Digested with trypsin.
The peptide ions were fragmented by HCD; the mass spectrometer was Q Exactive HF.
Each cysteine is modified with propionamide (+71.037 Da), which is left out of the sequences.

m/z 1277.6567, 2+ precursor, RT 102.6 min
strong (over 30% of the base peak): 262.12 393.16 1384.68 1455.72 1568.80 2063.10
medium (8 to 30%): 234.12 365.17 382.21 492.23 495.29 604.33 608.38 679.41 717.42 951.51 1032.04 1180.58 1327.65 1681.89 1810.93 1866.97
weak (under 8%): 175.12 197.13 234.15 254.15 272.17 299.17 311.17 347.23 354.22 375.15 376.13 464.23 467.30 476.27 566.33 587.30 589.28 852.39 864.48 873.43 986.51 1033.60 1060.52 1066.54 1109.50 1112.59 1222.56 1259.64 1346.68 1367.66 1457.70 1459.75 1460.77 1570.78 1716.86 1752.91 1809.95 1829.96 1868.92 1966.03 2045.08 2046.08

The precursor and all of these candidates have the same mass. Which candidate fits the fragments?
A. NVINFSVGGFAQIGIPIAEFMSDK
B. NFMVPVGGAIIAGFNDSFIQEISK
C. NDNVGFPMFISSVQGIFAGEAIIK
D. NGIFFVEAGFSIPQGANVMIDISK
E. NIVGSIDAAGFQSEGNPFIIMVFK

Candidate B.

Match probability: 0.99
Marked peaks: 197.13 [internal VP]; 234.12 [a2]; 234.15 [y2]; 254.15 [internal PVG]; 262.12 [b2]; 299.17 [internal GGAI]; 311.17 [internal PVGG]; 347.23 [y3]; 365.17 [a3]; 375.15 [b3-H2O]; 376.13 [b3-NH3]; 382.21 [internal PVGGA]; 393.16 [b3]; 464.23 [a4]; 476.27 [y4]; 492.23 [b4]; 495.29 [internal PVGGAI]; 587.30 [y5-NH3]; 589.28 [b5]; 604.33 [y5]; 717.42 [y6]; 864.48 [y7]; 873.43 [b9]; 951.51 [y8]; 986.51 [b10]; 1032.04 [y20++]; 1066.54 [y9]; 1180.58 [y10]; 1327.65 [y11]; 1367.66 [y12-NH3]; 1384.68 [y12]; 1455.72 [y13]; 1568.80 [y14]; 1681.89 [y15]; 1752.91 [y16]; 1809.95 [y17]; 1866.97 [y18]; 1966.03 [y19]; 2045.08 [y20-H2O]; 2046.08 [y20-NH3]; 2063.10 [y20]